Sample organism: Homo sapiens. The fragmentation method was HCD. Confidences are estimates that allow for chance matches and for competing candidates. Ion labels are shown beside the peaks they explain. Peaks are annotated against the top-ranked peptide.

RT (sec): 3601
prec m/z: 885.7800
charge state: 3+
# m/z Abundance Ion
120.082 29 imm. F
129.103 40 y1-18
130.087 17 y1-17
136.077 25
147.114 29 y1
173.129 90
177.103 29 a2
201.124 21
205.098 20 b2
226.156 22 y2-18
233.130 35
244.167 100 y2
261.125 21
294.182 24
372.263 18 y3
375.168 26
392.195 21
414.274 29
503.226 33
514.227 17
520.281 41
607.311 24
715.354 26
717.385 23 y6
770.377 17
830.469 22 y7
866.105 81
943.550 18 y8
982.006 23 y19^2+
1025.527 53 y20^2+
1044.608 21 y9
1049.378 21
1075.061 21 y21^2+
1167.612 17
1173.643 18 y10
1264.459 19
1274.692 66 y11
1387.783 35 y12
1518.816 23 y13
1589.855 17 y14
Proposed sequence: GFGSSAVSGGSTAAMITETIIETDKPK, probability 99%
Molecular formula: C113H187N29O42S
Theoretical neutral mass: 2654.3109 Da
Precursor error: +2.7 ppm
Explained intensity: 52%
Bonds covered: 16 of 26
Protein: Coatomer subunit delta (ARCN1, P48444)
Residues: 185-211
Residues whose order the peaks leave open: G1-F2, G3-A6, G9-A13, E22-D24